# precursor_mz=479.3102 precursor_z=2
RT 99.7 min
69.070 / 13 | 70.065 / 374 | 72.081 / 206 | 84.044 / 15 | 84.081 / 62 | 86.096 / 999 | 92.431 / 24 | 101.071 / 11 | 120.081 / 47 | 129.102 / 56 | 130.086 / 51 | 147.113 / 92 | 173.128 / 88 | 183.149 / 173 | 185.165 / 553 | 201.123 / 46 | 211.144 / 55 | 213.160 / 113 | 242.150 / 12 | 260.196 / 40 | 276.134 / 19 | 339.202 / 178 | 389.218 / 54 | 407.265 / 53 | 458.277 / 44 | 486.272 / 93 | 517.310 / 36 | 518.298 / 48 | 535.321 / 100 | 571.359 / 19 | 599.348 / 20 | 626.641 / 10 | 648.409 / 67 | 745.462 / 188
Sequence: IVPIQFLK
Estimated confidence: 99%
PTMs: none; Formula: C48H80N10O10; Calculated monoisotopic mass: 956.6059 Da; Mass error: -0.0 ppm; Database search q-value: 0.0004; Measured neutral mass: 956.606 Da; Residues whose order the peaks leave open: I1-V2
Interpreted peaks: [(70.065, "imm(P)"), (72.081, "imm(V)"), (84.044, "imm(Q-NH3)"), (84.081, "imm(K-NH3)"), (86.096, "imm(L/I)"), (101.071, "imm(Q)"), (120.081, "imm(F)"), (129.102, "y1-H2O"), (130.086, "y1-NH3"), (147.113, "y1"), (183.149, "internal PI-CO"), (185.165, "a2"), (211.144, "internal PI"), (213.160, "b2"), (242.150, "internal IQ"), (260.196, "y2"), (276.134, "internal QF"), (339.202, "internal PIQ"), (389.218, "internal IQF"), (407.265, "y3"), (486.272, "internal PIQF"), (517.310, "y4-H2O"), (518.298, "y4-NH3"), (535.321, "y4"), (648.409, "y5"), (745.462, "y6")]

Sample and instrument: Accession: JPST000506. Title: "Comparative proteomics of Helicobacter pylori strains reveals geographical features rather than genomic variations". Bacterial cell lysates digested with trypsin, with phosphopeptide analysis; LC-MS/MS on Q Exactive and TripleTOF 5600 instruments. Conditions of this sample: organism: Helicobacter pylori. The peptides result from digestion with trypsin.